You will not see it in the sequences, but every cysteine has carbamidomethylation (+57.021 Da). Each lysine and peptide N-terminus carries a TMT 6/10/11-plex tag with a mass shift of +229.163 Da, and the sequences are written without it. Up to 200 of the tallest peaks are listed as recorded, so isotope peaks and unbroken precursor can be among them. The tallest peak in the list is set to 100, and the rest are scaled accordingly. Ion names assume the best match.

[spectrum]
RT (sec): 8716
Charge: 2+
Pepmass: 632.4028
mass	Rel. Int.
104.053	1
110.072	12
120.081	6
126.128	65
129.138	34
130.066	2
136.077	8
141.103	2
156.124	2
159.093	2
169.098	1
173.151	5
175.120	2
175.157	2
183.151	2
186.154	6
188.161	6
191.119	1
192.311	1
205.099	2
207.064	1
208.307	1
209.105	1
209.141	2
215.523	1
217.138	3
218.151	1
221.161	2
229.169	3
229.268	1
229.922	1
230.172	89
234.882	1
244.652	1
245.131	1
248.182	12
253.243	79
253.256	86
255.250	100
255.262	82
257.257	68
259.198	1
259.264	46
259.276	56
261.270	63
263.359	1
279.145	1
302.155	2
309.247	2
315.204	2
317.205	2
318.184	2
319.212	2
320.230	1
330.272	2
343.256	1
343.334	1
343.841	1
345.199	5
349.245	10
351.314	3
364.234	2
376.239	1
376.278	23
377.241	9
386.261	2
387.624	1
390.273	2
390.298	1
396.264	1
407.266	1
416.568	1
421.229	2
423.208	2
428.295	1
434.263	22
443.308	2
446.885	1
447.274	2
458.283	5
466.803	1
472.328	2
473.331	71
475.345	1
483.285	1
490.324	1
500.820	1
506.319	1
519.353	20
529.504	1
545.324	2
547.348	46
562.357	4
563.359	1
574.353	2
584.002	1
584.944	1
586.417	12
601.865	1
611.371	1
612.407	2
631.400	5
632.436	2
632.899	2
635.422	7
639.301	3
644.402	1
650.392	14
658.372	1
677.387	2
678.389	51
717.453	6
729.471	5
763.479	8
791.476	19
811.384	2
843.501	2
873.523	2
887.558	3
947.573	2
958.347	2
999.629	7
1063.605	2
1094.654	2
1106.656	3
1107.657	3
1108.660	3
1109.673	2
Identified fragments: 376.278 -> y1 | 473.331 -> y2 | 586.417 -> y3 | 717.453 -> y4 | 887.558 -> y6 | 377.241 -> b1 | 434.263 -> b2 | 547.348 -> b3 | 678.389 -> b4 | 791.476 -> b5 | 407.266 -> y5-NH3^2 | 349.245 -> a1 | 519.353 -> a3 | 650.392 -> a4 | 763.479 -> a5 | 302.155 -> internal-GLM | 104.053 -> imm. M | 120.081 -> imm. F | 230.172 -> whole tag | 126.128 -> reporter ion | 129.138 -> reporter ion
Possible peptides:
* FGLMLPK - 95%
Molecular formula: C55[13C]8H104N10[15N]2O12S
Error: +6.6 ppm
Protein: dolichyl-diphosphooligosaccharide--protein glycotransferase (MGAL_10B040928, A0A8B6GD52)
Protein positions: 1150-1156
Protein's organism: Mytilus galloprovincialis
Precursor neutral mass: 1262.791 Da

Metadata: Species of origin: Mytilus galloprovincialis. Conditions of this sample: material: oocytes; multiplexed conditions: seawater control, DMSO 1.5 M, ethylene glycol 1.5 M, each cryoprotectant with flash freezing or monitored slow freezing; fraction: 8. Proteins were proteolysed with trypsin. Mass spectrometer: LTQ Orbitrap Elite.